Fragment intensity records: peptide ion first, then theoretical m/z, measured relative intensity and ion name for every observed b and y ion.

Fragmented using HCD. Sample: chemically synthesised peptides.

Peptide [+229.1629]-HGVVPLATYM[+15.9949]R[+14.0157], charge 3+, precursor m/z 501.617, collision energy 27
MZ 189.135 | intensity 0.02 | ion y1+; MZ 262.163 | intensity 0.28 | ion b3++; MZ 311.697 | intensity 0.30 | ion b4++;
MZ 336.170 | intensity 0.03 | ion y2+; MZ 360.224 | intensity 0.21 | ion b5++; MZ 367.229 | intensity 0.03 | ion b1+;
MZ 416.766 | intensity 0.08 | ion b6++; MZ 424.251 | intensity 0.13 | ion b2+; MZ 441.231 | intensity 0.58 | ion y7++;
MZ 452.284 | intensity 0.03 | ion b7++; MZ 499.233 | intensity 0.06 | ion y3+; MZ 502.808 | intensity 0.17 | ion b8++;
MZ 523.319 | intensity 0.84 | ion b3+; MZ 600.281 | intensity 0.19 | ion y4+; MZ 622.387 | intensity 1.00 | ion b4+;
MZ 671.318 | intensity 0.43 | ion y5+; MZ 784.402 | intensity 0.15 | ion y6+; MZ 881.455 | intensity 0.33 | ion y7+

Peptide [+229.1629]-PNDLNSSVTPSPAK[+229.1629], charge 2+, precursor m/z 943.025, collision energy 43
MZ 376.276 | intensity 0.48 | ion y1+; MZ 441.266 | intensity 0.16 | ion b2+; MZ 447.313 | intensity 0.07 | ion y2+;
MZ 544.366 | intensity 0.61 | ion y3+; MZ 556.293 | intensity 1.00 | ion b3+; MZ 631.398 | intensity 0.14 | ion y4+;
MZ 669.377 | intensity 0.16 | ion b4+; MZ 728.450 | intensity 0.38 | ion y5+; MZ 783.420 | intensity 0.20 | ion b5+;
MZ 829.498 | intensity 0.09 | ion y6+; MZ 870.452 | intensity 0.12 | ion b6+; MZ 957.484 | intensity 0.17 | ion b7+;
MZ 1056.552 | intensity 0.07 | ion b8+; MZ 1157.600 | intensity 0.05 | ion b9+

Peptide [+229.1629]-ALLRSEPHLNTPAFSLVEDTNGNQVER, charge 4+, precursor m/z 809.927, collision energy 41
MZ 175.119 | intensity 0.34 | ion y1+; MZ 301.207 | intensity 0.06 | ion b1+; MZ 304.162 | intensity 0.11 | ion y2+;
MZ 342.242 | intensity 0.02 | ion b4++; MZ 378.559 | intensity 0.08 | ion b8+++; MZ 403.230 | intensity 0.08 | ion y3+;
MZ 414.291 | intensity 0.05 | ion b2+; MZ 416.254 | intensity 0.06 | ion b9+++; MZ 450.279 | intensity 0.18 | ion b6++;
MZ 454.268 | intensity 0.28 | ion b10+++; MZ 487.951 | intensity 0.20 | ion b11+++; MZ 498.806 | intensity 0.07 | ion b7++;
MZ 520.302 | intensity 0.08 | ion b12+++; MZ 527.375 | intensity 0.03 | ion b3+; MZ 531.289 | intensity 0.08 | ion y4+;
MZ 543.981 | intensity 0.16 | ion b13+++; MZ 567.335 | intensity 0.85 | ion b8++; MZ 622.014 | intensity 0.02 | ion b15+++;
MZ 623.877 | intensity 0.38 | ion b9++; MZ 645.331 | intensity 0.09 | ion y5+; MZ 680.899 | intensity 1.00 | ion b10++;
MZ 683.477 | intensity 0.03 | ion b4+; MZ 702.353 | intensity 0.35 | ion y6+; MZ 731.422 | intensity 0.73 | ion b11++;
MZ 779.949 | intensity 0.12 | ion b12++; MZ 815.467 | intensity 0.61 | ion b13++; MZ 816.396 | intensity 0.26 | ion y7+;
MZ 889.002 | intensity 0.16 | ion b14++; MZ 899.551 | intensity 0.22 | ion b6+; MZ 917.444 | intensity 0.51 | ion y8+;
MZ 932.518 | intensity 0.13 | ion b15++; MZ 989.060 | intensity 0.03 | ion b16++; MZ 996.604 | intensity 0.03 | ion b7+;
MZ 1032.470 | intensity 0.37 | ion y9+; MZ 1133.663 | intensity 0.08 | ion b8+; MZ 1161.513 | intensity 0.46 | ion y10+;
MZ 1246.747 | intensity 0.05 | ion b9+; MZ 1260.582 | intensity 0.22 | ion y11+; MZ 1360.790 | intensity 0.05 | ion b10+;
MZ 1373.666 | intensity 0.04 | ion y12+; MZ 1460.698 | intensity 0.04 | ion y13+

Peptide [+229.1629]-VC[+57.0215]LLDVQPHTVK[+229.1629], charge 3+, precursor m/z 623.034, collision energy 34
MZ 329.239 | intensity 0.15 | ion b1+; MZ 357.229 | intensity 0.23 | ion y4++; MZ 376.276 | intensity 0.77 | ion y1+;
MZ 405.755 | intensity 0.76 | ion y5++; MZ 469.785 | intensity 0.02 | ion y6++; MZ 475.344 | intensity 0.61 | ion y2+;
MZ 489.269 | intensity 0.14 | ion b2+; MZ 519.319 | intensity 0.13 | ion y7++; MZ 576.392 | intensity 0.93 | ion y3+;
MZ 576.832 | intensity 0.03 | ion y8++; MZ 602.353 | intensity 0.63 | ion b3+; MZ 633.374 | intensity 0.02 | ion y9++;
MZ 646.355 | intensity 0.09 | ion b9++; MZ 696.879 | intensity 0.08 | ion b10++; MZ 713.451 | intensity 0.24 | ion y4+;
MZ 715.437 | intensity 0.16 | ion b4+; MZ 769.932 | intensity 0.03 | ion y11++; MZ 810.503 | intensity 0.53 | ion y5+;
MZ 830.464 | intensity 1.00 | ion b5+; MZ 929.533 | intensity 0.28 | ion b6+; MZ 1057.591 | intensity 0.33 | ion b7+

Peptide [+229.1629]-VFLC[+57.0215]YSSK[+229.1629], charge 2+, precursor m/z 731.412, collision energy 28
MZ 329.239 | intensity 1.00 | ion b1+; MZ 376.276 | intensity 0.19 | ion y1+; MZ 463.308 | intensity 0.22 | ion y2+;
MZ 476.307 | intensity 0.49 | ion b2+; MZ 550.340 | intensity 0.30 | ion y3+; MZ 567.297 | intensity 0.03 | ion y7++;
MZ 589.391 | intensity 0.49 | ion b3+; MZ 713.403 | intensity 0.37 | ion y4+; MZ 749.422 | intensity 0.27 | ion b4+;
MZ 873.434 | intensity 0.48 | ion y5+; MZ 912.485 | intensity 0.12 | ion b5+; MZ 986.518 | intensity 0.31 | ion y6+;
MZ 999.517 | intensity 0.09 | ion b6+; MZ 1086.549 | intensity 0.05 | ion b7+; MZ 1133.586 | intensity 0.72 | ion y7+

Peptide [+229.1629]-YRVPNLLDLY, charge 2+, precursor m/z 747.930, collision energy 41
MZ 182.081 | intensity 0.09 | ion y1+; MZ 295.165 | intensity 0.05 | ion y2+; MZ 430.253 | intensity 0.29 | ion b5++;
MZ 486.795 | intensity 0.19 | ion b6++; MZ 543.337 | intensity 0.13 | ion b7++; MZ 549.335 | intensity 0.12 | ion b2+;
MZ 600.851 | intensity 1.00 | ion b8++; MZ 648.403 | intensity 0.03 | ion b3+; MZ 657.393 | intensity 0.02 | ion b9++;
MZ 745.456 | intensity 0.01 | ion b4+; MZ 859.499 | intensity 0.19 | ion b5+; MZ 972.583 | intensity 0.13 | ion b6+;
MZ 1085.667 | intensity 0.03 | ion b7+; MZ 1200.694 | intensity 0.19 | ion b8+

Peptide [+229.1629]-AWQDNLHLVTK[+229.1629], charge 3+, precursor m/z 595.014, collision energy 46
MZ 301.207 | intensity 0.56 | ion b1+; MZ 376.276 | intensity 0.42 | ion y1+; MZ 477.323 | intensity 0.66 | ion y2+;
MZ 487.287 | intensity 0.43 | ion b2+; MZ 547.783 | intensity 0.01 | ion b7++; MZ 576.392 | intensity 0.57 | ion y3+;
MZ 615.345 | intensity 0.26 | ion b3+; MZ 689.476 | intensity 0.29 | ion y4+; MZ 730.372 | intensity 1.00 | ion b4+;
MZ 826.535 | intensity 0.04 | ion y5+; MZ 844.415 | intensity 0.90 | ion b5+; MZ 957.499 | intensity 0.21 | ion b6+